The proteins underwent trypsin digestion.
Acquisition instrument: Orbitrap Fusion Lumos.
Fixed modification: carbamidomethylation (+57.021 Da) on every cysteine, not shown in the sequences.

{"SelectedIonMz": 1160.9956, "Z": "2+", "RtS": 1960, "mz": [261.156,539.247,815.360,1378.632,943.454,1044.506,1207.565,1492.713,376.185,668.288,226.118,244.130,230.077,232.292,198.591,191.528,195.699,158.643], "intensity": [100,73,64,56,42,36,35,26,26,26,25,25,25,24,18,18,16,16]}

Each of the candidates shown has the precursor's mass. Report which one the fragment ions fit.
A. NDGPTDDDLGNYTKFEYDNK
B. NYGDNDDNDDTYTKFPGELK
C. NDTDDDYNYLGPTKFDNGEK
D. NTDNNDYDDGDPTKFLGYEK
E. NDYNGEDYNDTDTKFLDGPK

A; NDGPTDDDLGNYTKFEYDNK. b and y ions that find a matching peak: 10 for A, 0 for B, 1 for C, 0 for D and 1 for E.

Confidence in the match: 99%
Labelled peaks: 261.156 [y_2], 376.185 [y_3], 539.247 [y_4], 668.288 [y_5], 815.360 [y_6], 943.454 [y_7], 1044.506 [y_8], 1207.565 [y_9], 1378.632 [y_11], 230.077 [b_2], 244.130 [y_2-NH3]